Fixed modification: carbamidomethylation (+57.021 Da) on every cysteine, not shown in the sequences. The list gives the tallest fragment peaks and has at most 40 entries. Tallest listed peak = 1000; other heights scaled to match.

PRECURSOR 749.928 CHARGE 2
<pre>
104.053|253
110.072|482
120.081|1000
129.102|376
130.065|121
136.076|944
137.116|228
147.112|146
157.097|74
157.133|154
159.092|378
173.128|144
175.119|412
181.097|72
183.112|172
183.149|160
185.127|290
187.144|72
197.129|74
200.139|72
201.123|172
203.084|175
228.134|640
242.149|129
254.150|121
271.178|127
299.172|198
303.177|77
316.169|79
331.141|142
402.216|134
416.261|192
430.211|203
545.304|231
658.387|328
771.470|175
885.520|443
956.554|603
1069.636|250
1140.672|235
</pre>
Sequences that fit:
#1 AGVMALANLLQ[+0.9840]IQR [99%]
PTMs: deamidation on Q11
Theoretical neutral mass: 1497.8337 Da
Intensity explained: 56%
Bonds covered: 11 of 13
From protein: RNA transcription, translation and transport factor protein (RTRAF, Q9Y224)
Position in protein: 132-145
Species: Homo sapiens
Observed mass: 1497.841 Da
Residues the ladder does not order: A1-V3
Peaks accounted for: b3 (228.134) | y8 (956.554) | y7 (885.520) | y1 (175.119) | internal GV-CO (129.102) | y5 (658.387) | internal AL (185.127) | M immonium (104.053) | y9 (1069.636) | y10 (1140.672) | y4 (545.304) | b5 (430.211) | internal LAN (299.172) | y3 (416.261) | internal MA (203.084) | y6 (771.470) | internal AL-CO (157.133) | a5 (402.216) | internal IQ (242.149) | internal MAL (316.169) | y2 (303.177) | internal GV (157.097) | a3 (200.139)

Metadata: Sampled organism(s): Homo sapiens. Sample details: method: SILAC spike-in standard, Q Exactive LC-MS/MS. Enzymatic digestion was performed using trypsin. The spectra were recorded with HCD fragmentation.